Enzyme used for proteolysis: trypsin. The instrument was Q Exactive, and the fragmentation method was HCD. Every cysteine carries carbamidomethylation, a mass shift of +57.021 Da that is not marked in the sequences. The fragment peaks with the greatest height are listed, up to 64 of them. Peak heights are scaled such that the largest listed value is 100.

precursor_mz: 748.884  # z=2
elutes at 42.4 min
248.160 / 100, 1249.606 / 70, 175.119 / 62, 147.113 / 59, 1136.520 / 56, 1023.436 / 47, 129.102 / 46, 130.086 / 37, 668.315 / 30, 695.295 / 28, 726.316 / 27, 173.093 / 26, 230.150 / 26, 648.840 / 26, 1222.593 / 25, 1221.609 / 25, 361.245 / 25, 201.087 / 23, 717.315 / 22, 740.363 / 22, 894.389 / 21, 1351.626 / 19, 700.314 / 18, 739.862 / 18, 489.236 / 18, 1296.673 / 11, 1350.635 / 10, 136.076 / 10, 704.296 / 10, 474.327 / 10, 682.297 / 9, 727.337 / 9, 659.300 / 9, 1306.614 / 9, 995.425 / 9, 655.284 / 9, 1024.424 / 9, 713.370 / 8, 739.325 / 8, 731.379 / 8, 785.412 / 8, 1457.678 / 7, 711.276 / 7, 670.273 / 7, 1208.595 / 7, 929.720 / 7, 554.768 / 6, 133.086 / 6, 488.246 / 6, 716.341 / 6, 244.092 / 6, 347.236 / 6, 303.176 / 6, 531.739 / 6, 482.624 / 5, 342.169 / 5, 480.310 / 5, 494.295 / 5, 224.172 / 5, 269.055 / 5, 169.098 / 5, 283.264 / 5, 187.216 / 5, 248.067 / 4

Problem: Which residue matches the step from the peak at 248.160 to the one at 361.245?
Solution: It works out to 113.085, which fits leucine or isoleucine (L/I) (residue mass 113.084).

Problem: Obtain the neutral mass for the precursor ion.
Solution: It is 1495.753 Da, since (m/z − 1.00728) × 2 gives that value.

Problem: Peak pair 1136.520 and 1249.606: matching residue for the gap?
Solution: It works out to 113.086, which fits leucine or isoleucine (L/I) (residue mass 113.084).

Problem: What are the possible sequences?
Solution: AEGTTYRDELLTK - 98%

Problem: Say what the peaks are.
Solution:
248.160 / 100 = y2, 1249.606 / 70 = b11, 175.119 / 62 = ?, 147.113 / 59 = y1, 1136.520 / 56 = b10, 1023.436 / 47 = b9, 129.102 / 46 = y1-H2O, 130.086 / 37 = y1-NH3, 668.315 / 30 = ?, 695.295 / 28 = ?, 726.316 / 27 = ?, 173.093 / 26 = a2, 230.150 / 26 = y2-H2O, 648.840 / 26 = y11^2+, 1222.593 / 25 = ?, 1221.609 / 25 = a11, 361.245 / 25 = y3, 201.087 / 23 = b2, 717.315 / 22 = ?, 740.363 / 22 = precursor-NH3^2+, 894.389 / 21 = b8, 1351.626 / 19 = ?, 700.314 / 18 = ?, 739.862 / 18 = ?, 489.236 / 18 = ?, 1296.673 / 11 = y11, 1350.635 / 10 = b12, 136.076 / 10 = imm(Y), 704.296 / 10 = ?, 474.327 / 10 = y4, 682.297 / 9 = ?, 727.337 / 9 = ?, 659.300 / 9 = ?, 1306.614 / 9 = ?, 995.425 / 9 = ?, 655.284 / 9 = ?, 1024.424 / 9 = ?, 713.370 / 8 = y12^2+, 739.325 / 8 = ?, 731.379 / 8 = ?, 785.412 / 8 = ?, 1457.678 / 7 = ?, 711.276 / 7 = ?, 670.273 / 7 = ?, 1208.595 / 7 = ?, 929.720 / 7 = ?, 554.768 / 6 = ?, 133.086 / 6 = ?, 488.246 / 6 = ?, 716.341 / 6 = ?, 244.092 / 6 = ?, 347.236 / 6 = ?, 303.176 / 6 = ?, 531.739 / 6 = ?, 482.624 / 5 = ?, 342.169 / 5 = ?, 480.310 / 5 = ?, 494.295 / 5 = ?, 224.172 / 5 = ?, 269.055 / 5 = ?, 169.098 / 5 = ?, 283.264 / 5 = ?, 187.216 / 5 = ?, 248.067 / 4 = ?

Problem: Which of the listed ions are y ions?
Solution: y1, y2, y3, y4, y11 and y12.